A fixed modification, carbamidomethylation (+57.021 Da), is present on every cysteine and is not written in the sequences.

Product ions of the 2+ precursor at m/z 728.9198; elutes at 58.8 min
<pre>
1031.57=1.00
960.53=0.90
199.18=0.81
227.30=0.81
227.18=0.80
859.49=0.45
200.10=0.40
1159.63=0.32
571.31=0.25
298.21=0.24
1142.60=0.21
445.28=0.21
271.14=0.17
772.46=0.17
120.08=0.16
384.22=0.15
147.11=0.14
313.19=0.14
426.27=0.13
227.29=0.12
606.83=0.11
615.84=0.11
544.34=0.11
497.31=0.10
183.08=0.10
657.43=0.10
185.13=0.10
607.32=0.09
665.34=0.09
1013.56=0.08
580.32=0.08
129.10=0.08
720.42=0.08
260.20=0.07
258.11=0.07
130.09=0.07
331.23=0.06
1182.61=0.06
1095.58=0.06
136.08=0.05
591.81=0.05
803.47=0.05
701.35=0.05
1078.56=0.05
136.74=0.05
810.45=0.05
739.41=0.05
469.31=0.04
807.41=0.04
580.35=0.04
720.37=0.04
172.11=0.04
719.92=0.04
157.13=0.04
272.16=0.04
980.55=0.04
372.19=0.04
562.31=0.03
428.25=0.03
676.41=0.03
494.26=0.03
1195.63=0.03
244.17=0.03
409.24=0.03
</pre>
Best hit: ILAQATSDLVNAIK, probability 99%
PTMs: none
Chemical formula: C64H113N17O21
Calculated mass: 1455.8297 Da
Intensity explained: 78%
Protein: Talin-1 (TLN1, Q9Y490)
Precursor neutral mass: 1455.825 Da
Fragment ions:
* 147.11 = y1
* 260.20 = y2
* 331.23 = y3
* 445.28 = y4
* 544.34 = y5
* 657.43 = y6
* 772.46 = y7
* 859.49 = y8
* 960.53 = y9
* 1031.57 = y10
* 1159.63 = y11
* 580.32 = y11(2+)
* 615.84 = y12(2+)
* 227.18 = b2
* 298.21 = b3
* 426.27 = b4
* 497.31 = b5
* 129.10 = y1-18
* 130.09 = y1-17
* 428.25 = y4-17
* 1013.56 = y10-18
* 1142.60 = y11-17
* 571.31 = y11-18(2+)
* 606.83 = y12-18(2+)
* 607.32 = y12-17(2+)
* 409.24 = b4-17
* 580.35 = b6-18
* 199.18 = a2
* 469.31 = a5
* 719.92 = parent-18(2+)
* 157.13 = int(LA-28)
* 172.11 = int(AQ-28)
* 185.13 = int(LA)
* 200.10 = int(AQ)
* 271.14 = int(AQA)
* 313.19 = int(LAQ)
* 372.19 = int(AQAT)
* 384.22 = int(LAQA)

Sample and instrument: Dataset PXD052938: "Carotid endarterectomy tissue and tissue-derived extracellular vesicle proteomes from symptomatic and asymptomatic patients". The material is from Homo sapiens. Proteins were proteolysed with trypsin. The peptide ions were fragmented by HCD; the mass spectrometer was Orbitrap Exploris 480.